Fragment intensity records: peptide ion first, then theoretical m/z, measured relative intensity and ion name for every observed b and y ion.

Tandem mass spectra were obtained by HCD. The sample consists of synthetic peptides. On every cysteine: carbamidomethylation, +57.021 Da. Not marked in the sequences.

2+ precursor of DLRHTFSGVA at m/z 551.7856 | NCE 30
<pre>
(1013.516 30) "b9"
(914.448 460) "b8"
(874.453 30) "y8"
(857.426 60) "b7"
(770.394 130) "b6"
(718.352 20) "y7"
(623.326 90) "b5"
(522.278 80) "b4"
(507.262 320) "b9^2"
(494.272 60) "y9^2"
(457.728 999) "b8^2"
(429.217 180) "b7^2"
(385.701 110) "b6^2"
(385.219 40) "b3"
(312.167 60) "b5^2"
(246.145 20) "y3"
(229.118 20) "b2"
(189.123 90) "y2"
</pre>

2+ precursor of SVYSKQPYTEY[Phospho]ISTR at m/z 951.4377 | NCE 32
<pre>
(1552.704 20) "y12"
(1465.672 30) "y11"
(1337.577 20) "y10"
(1209.519 999) "y9"
(1112.466 60) "y8"
(949.403 80) "y7"
(858.387 50) "y13^2"
(848.355 30) "y6"
(776.856 40) "y12^2"
(733.340 40) "y11^2"
(719.312 50) "y5"
(693.357 280) "b6"
(605.263 20) "y9^2"
(565.298 60) "b5"
(476.283 20) "y4"
(437.203 80) "b4"
(363.199 40) "y3"
(350.171 90) "b3"
(276.167 20) "y2"
(187.108 70) "b2"
(175.119 20) "y1"
</pre>

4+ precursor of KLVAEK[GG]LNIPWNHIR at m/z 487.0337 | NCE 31
<pre>
(1049.564 20) "y8"
(1010.599 10) "b8"
(935.521 20) "y7"
(822.437 709) "y6"
(802.936 50) "y12^2"
(783.472 70) "b6"
(767.418 30) "y11^2"
(725.384 180) "y5"
(703.911 20) "b11^2"
(702.897 30) "y10^2"
(581.828 100) "y9^2"
(568.650 20) "y13^3"
(562.345 10) "b9^2"
(541.334 130) "b5"
(539.305 220) "y4"
(535.627 40) "y12^3"
(525.286 100) "y8^2"
(505.803 10) "b8^2"
(468.933 30) "y10^3"
(468.264 160) "y7^2"
(448.782 20) "b7^2"
(425.262 90) "y3"
(412.292 80) "b4"
(411.722 999) "y6^2"
(392.240 20) "b6^2"
(388.221 10) "y9^3"
(363.196 20) "y5^2"
(341.255 80) "b3"
(288.203 80) "y2"
(274.817 10) "y6^3"
(270.156 10) "y4^2"
(242.186 50) "b2"
(213.135 20) "y3^2"
(175.119 80) "y1"
</pre>

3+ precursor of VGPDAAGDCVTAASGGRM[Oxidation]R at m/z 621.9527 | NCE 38
<pre>
(1272.552 16) "b14"
(922.452 65) "y9"
(882.891 131) "y18^2"
(854.380 16) "y17^2"
(821.405 33) "y8"
(805.854 720) "y16^2"
(750.368 16) "y7"
(748.341 819) "y15^2"
(712.822 884) "y14^2"
(679.330 16) "y6"
(677.304 999) "y13^2"
(648.793 147) "y12^2"
(591.279 557) "y11^2"
(511.264 131) "y10^2"
(461.730 82) "y9^2"
(440.214 16) "b5"
(411.206 49) "y8^2"
(369.177 65) "b4"
(175.119 164) "y1"
(157.097 82) "b2"
</pre>